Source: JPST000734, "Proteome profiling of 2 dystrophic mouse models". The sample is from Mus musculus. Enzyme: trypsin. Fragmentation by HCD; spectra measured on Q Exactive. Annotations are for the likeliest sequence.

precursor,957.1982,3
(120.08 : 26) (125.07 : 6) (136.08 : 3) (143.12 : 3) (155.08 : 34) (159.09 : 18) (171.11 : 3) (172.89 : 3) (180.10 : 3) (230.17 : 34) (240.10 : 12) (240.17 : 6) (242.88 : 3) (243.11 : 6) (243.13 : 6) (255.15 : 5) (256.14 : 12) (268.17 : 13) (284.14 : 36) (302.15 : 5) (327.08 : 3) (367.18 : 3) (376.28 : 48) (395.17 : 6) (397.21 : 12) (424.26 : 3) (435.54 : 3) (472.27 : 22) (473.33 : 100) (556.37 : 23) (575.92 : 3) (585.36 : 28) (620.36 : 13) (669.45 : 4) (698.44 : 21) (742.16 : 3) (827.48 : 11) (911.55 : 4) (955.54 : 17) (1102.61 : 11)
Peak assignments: {"120.08": "Imm-F", "143.12": "internal-GI-CO", "155.08": "internal-PG", "159.09": "Imm-W", "171.11": "internal-GI", "230.17": "tag ion", "243.11": "internal-NQ", "243.13": "internal-LE", "256.14": "internal-PW-CO", "268.17": "internal-PGI", "284.14": "internal-PW", "302.15": "internal-FPG", "376.28": "y1+", "397.21": "internal-PGIE", "472.27": "b2+", "473.33": "y2+", "556.37": "y3-CH4SO+", "585.36": "b3+", "620.36": "y3+", "669.45": "y4-CH4SO+", "698.44": "b4+", "827.48": "b5+", "911.55": "y6-CH4SO+", "955.54": "b6+", "1102.61": "b7+"}
Sequence: (tmt)-NQLLEQFPGIEPWLNQIM(ox)PK(tmt)
Chance of being right: 0.90
Not ruled out: none
Mods: a TMT 6/10/11-plex tag on the N-terminus, oxidation on M18 and a TMT 6/10/11-plex tag on K20 | Calculated monoisotopic mass: 2868.5614 Da | Mass error: +4.0 ppm | Matched intensity: 88% | Cleavages seen: 9 of 19 | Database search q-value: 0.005 | From protein: Malignant T-cell-amplified sequence 1 (Mcts1, Q9DB27) | Protein positions: 27-46 | Protein's organism: Mus musculus | Neutral mass: 2868.573 Da | Order taken from the database: N1-Q2, P8-I17